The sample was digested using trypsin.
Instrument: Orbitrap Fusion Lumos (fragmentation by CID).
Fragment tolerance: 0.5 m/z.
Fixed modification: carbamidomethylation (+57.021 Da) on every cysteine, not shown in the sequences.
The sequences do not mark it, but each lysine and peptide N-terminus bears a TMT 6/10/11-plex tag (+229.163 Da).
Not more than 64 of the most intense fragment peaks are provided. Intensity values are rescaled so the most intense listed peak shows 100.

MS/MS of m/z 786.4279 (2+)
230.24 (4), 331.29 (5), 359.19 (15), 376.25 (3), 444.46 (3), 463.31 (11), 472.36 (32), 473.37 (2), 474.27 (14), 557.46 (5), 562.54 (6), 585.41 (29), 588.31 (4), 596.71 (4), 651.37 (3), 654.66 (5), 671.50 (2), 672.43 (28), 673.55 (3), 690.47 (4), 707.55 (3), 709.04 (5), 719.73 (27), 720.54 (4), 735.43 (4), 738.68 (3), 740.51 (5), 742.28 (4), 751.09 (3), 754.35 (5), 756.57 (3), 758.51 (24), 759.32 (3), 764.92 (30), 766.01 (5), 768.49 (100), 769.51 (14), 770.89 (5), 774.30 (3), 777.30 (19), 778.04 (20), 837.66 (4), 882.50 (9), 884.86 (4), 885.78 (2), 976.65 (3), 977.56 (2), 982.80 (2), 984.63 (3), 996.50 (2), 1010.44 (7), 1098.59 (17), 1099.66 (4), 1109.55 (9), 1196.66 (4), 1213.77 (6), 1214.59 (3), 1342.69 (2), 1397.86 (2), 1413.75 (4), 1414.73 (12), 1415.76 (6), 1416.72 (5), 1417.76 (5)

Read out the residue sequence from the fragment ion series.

Precursor (2+) at m/z 786.4279: neutral mass 1570.841 Da.

In the y series, reading runs from the C-terminus and begins at water plus a proton (19.018):
y1 376.25: +357.23 = K(+229.16)
y2 463.31: +87.06 = S
y4 690.47: +227.16 = a gap consistent with A + R, or L/I + N, or Q + V
y6 984.63: +294.16 = a gap consistent with F + F, or F + M(+15.99), or M + Y, or M(+15.99) + M(+15.99)
y7 1098.59: +113.96 = N
y8 1213.77: +115.18 = D
Interval from the last y ion to the full peptide (MH+): 358.08 = E with the terminal +229.16

Take a proton (1.007) as the start and read the b series from the N-terminus:
b1 359.19: +358.18 = E with the terminal +229.16
b2 474.27: +115.08 = D
b3 588.31: +114.04 = N
b4 735.43: +147.12 = F
b5 882.50: +147.07 = F
b6 1010.44: +127.94 = Q
b7 1109.55: +99.11 = V
From the end of the b ladder to the whole peptide (MH+, less water): 444.29 = a gap consistent with K(+229.16) + S

It matches EDNFFQVSK, which is 1570.840 Da by calculation.

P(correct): 0.99
Marked peaks: 376.25 = y(1)+ +K, 463.31 = y(2)+ +S, 690.47 = y(4)+ +QV, 984.63 = y(6)+ +FF, 1098.59 = y(7)+ +N, 1213.77 = y(8)+ +D, 359.19 = b(1)+ +E, 474.27 = b(2)+ +D, 588.31 = b(3)+ +N, 735.43 = b(4)+ +F, 882.50 = b(5)+ +F, 1010.44 = b(6)+ +Q, 1109.55 = b(7)+ +V, 672.43 = y(4)-H2O+, 331.29 = a(1)+, 777.30 = p-H2O++, 673.55 = y(4)-H2O+ iso1, 1099.66 = y(7)+ iso1, 1214.59 = y(8)+ iso1